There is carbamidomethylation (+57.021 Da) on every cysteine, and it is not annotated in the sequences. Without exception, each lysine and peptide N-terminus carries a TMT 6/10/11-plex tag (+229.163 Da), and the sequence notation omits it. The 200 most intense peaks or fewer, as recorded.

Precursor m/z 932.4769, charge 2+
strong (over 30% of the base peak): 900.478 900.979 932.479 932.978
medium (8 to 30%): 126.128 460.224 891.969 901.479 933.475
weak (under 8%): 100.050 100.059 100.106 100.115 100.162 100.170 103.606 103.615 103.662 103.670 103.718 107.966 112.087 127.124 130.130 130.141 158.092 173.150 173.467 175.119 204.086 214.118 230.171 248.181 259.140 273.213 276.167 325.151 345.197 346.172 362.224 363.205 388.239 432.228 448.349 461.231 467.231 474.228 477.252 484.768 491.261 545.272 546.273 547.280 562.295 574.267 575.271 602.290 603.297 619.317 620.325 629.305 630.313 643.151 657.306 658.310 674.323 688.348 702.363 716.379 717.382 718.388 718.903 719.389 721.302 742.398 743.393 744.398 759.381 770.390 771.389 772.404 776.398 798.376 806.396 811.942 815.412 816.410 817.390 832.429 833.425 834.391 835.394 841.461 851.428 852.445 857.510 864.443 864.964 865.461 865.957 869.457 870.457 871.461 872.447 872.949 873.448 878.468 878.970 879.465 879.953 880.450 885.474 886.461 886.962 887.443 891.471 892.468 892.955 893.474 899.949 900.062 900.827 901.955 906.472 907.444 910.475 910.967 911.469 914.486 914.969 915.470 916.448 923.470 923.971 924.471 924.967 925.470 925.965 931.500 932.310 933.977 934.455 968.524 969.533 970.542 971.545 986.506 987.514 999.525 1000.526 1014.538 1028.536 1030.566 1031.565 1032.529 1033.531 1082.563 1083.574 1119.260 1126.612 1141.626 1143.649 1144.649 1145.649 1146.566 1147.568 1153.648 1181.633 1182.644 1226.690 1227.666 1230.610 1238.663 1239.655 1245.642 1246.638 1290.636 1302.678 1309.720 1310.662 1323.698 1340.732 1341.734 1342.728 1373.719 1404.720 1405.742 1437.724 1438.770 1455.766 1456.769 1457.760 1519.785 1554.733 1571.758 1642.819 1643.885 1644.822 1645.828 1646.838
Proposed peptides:
1) DDNM[+15.9949]IVVNVGAQSTR (prob. 99%)
Modifications: oxidation on M4 | Chemical formula: C73[13C]4H131N22[15N]O28S | Mass error: +1.8 ppm | Backbone bonds with an ion: 12 of 14 | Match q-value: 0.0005 | Observed mass: 1862.939 Da | Residues the ladder does not order: Q12-S13
Peaks accounted for: 175.119 y1; 276.167 y2; 491.261 y4; 562.295 y5; 619.317 y6; 718.388 y7; 832.429 y8; 1030.566 y10; 1143.649 y11; 1404.720 y13; 345.197 b1; 460.224 b2; 574.267 b3; 721.302 b4; 834.391 b5; 1032.529 b7; 1146.566 b8; 1245.642 b9; 158.092 y1-NH3; 259.140 y2-NH3; 346.172 y3-NH3; 474.228 y4-NH3; 545.272 y5-NH3; 602.290 y6-NH3; 1126.612 y11-NH3; 1226.690 y12-CH4SO; 1340.732 y13-CH4SO; 657.306 b4-CH4SO; 770.390 b5-CH4SO; 869.457 b6-CH4SO; 968.524 b7-CH4SO; 1082.563 b8-CH4SO; 1181.633 b9-CH4SO; 1238.663 b10-CH4SO; 1571.758 b13-NH3; 432.228 a2; 546.273 a3; 806.396 a5; 900.478 p-CH4SO++; 923.470 p-H2O++; 923.971 p-NH3++; 932.479 p++; 112.087 imm. R-NH3; 230.171 cleaved tag; 126.128 reporter; 127.124 reporter; 130.130 reporter; 130.141 reporter; 461.231 b2 isotope; 547.280 a3 isotope; 575.271 b3 isotope; 603.297 y6-NH3 isotope; 620.325 y6 isotope; 658.310 b4-CH4SO isotope; 719.389 y7 isotope; 771.389 b5-CH4SO isotope; 833.425 y8 isotope; 835.394 b5 isotope; 870.457 b6-CH4SO isotope; 871.461 b6-CH4SO 2nd isotope; 900.979 p-CH4SO++ isotope; 901.479 p-CH4SO++ 2nd isotope; 924.471 p-NH3++ isotope; 924.967 p-NH3++ 2nd isotope; 925.470 p-NH3++ 3rd isotope; 932.978 p++ isotope; 933.475 p++ 2nd isotope; 933.977 p++ 3rd isotope; 969.533 b7-CH4SO isotope; 970.542 b7-CH4SO 2nd isotope; 971.545 b7-CH4SO 3rd isotope; 1031.565 y10 isotope; 1033.531 b7 isotope; 1083.574 b8-CH4SO isotope; 1144.649 y11 isotope; 1145.649 y11 2nd isotope; 1147.568 b8 isotope; 1182.644 b9-CH4SO isotope; 1246.638 b9 isotope; 1341.734 y13-CH4SO isotope; 1342.728 y13-CH4SO 2nd isotope

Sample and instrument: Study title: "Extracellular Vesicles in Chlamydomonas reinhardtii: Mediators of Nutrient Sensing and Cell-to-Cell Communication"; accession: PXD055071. The sample originates from Chlamydomonas reinhardtii. Sample details: material: extracellular vesicles from culture medium. For digestion, trypsin was used. The instrument in this experiment was Orbitrap Fusion; ions were fragmented by HCD.